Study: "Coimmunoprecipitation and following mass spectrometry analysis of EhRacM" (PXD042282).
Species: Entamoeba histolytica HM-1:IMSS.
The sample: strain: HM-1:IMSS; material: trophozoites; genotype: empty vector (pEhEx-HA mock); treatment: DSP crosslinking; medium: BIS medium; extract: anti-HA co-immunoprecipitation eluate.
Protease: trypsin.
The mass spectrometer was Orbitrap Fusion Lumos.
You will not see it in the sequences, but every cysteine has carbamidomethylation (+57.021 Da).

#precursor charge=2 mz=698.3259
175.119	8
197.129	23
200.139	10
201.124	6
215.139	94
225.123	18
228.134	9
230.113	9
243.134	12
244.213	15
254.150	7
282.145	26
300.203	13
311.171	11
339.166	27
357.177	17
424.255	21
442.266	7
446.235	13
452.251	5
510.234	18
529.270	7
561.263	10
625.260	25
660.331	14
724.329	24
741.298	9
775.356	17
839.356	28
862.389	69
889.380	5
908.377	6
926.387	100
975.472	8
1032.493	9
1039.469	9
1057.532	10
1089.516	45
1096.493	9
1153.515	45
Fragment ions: 175.119 -> y1, 201.124 -> int. IS, 215.139 -> a2, 225.123 -> b2-18, 228.134 -> int. IGG, 243.134 -> b2, 282.145 -> b3-18, 339.166 -> b4-18, 357.177 -> b4, 446.235 -> y4-64, 452.251 -> b5-18, 510.234 -> y4, 561.263 -> y5-64, 625.260 -> y5, 660.331 -> y6-64, 724.329 -> y6, 775.356 -> y7-64, 839.356 -> y7, 862.389 -> y8-64, 908.377 -> y8-18, 926.387 -> y8, 975.472 -> y9-64, 1032.493 -> y10-64, 1039.469 -> y9, 1089.516 -> y11-64, 1096.493 -> y10, 1153.515 -> y11
Hits:
1. EIGGISDVDSM(ox)TR [99%]
Molecular formula: C55H94N16O24S
Error: +1.8 ppm
Intensity explained: 82%
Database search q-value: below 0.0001
From protein: aspartyl aminopeptidase (EHI_021340, C4M049)
Position in protein: 406-418
Taxon: Entamoeba histolytica